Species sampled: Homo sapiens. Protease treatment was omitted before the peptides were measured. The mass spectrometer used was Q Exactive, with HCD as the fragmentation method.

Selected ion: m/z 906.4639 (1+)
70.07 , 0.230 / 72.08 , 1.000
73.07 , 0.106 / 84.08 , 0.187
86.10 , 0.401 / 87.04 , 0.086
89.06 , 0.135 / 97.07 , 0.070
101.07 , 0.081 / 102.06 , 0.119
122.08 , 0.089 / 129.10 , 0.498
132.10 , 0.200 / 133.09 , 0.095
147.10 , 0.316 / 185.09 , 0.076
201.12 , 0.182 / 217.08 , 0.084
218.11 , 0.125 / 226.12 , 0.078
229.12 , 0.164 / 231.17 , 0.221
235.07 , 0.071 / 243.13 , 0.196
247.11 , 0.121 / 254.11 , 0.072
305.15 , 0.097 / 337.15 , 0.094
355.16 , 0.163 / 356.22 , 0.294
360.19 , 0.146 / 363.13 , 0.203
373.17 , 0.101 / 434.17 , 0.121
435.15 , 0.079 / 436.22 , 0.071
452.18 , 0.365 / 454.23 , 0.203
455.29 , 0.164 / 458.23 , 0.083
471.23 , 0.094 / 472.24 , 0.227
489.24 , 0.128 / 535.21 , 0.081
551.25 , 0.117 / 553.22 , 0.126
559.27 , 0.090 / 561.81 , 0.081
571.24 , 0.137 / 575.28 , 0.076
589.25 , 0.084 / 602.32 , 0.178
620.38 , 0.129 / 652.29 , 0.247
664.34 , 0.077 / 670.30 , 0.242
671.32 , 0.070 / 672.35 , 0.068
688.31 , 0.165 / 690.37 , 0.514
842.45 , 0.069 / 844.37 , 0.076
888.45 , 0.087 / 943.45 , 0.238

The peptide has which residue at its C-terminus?
Alanine, A.

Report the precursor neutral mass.
905.457 Da, i.e. (m/z − 1.00728) × 1.

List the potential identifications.
IELVM[Oxidation]SQA
ID confidence: 99%

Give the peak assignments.
y2 = 218.11; y3 = 305.15; y4 = 452.18; y5 = 551.25; y6 = 664.34; b2 = 243.13; b3 = 356.22; b4 = 455.29; b5 = 602.32; y4-H2O = 434.17; y4-NH3 = 435.15; p-H2O = 888.45; internal LVM[Oxidation] = 360.19; internal M[Oxidation]SQ = 363.13; internal ELVM[Oxidation] = 489.24; imm(V) = 72.08; imm(L/I) = 86.10; imm(Q) = 101.07; imm(E) = 102.06

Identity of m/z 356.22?
m/z 356.22 = b3; the first 3 residues (IEL), charge 1+.